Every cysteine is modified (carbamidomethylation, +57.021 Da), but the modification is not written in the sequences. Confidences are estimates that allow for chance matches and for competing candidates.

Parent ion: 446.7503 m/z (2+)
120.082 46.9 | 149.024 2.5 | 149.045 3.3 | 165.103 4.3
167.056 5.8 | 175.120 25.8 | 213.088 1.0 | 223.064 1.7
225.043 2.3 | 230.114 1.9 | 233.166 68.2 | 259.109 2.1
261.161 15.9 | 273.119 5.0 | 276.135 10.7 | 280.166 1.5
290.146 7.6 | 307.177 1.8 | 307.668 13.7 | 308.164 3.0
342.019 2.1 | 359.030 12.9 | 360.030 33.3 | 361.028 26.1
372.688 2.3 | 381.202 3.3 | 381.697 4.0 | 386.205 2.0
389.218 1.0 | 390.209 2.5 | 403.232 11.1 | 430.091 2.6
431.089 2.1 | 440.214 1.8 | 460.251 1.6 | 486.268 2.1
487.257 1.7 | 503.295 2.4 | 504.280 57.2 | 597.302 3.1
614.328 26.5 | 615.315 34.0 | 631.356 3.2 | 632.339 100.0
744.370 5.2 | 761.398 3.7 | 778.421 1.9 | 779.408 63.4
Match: IFQTLN[Deamidated]R (almost certain)
Mods: deamidation on N6
Formula: C40H65N11O12
Theoretical neutral mass: 891.4814 Da
Explained intensity: 80%
Neutral mass: 891.486 Da
Order not shown by the fragments: none
Labelled peaks: {"y(1)+": 175.120, "y(2)+": 290.146, "y(3)+": 403.232, "y(4)+": 504.280, "y(5)+": 632.339, "y(6)+": 779.408, "y(6)++": 390.209, "b(2)+": 261.161, "b(3)+": 389.218, "y(2)-NH3+": 273.119, "y(3)-NH3+": 386.205, "y(4)-H2O+": 486.268, "y(4)-NH3+": 487.257, "y(5)-H2O+": 614.328, "y(5)-NH3+": 615.315, "y(5)-H2O++": 307.668, "y(6)-H2O+": 761.398, "y(6)-H2O++": 381.202, "y(6)-NH3++": 381.697, "a(2)+": 233.166, "internal-QT": 230.114, "internal-FQ": 276.135, "imm. F": 120.082}

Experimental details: The sample was sourced from Homo sapiens. The protease here was trypsin. For these spectra the fragmentation method was HCD.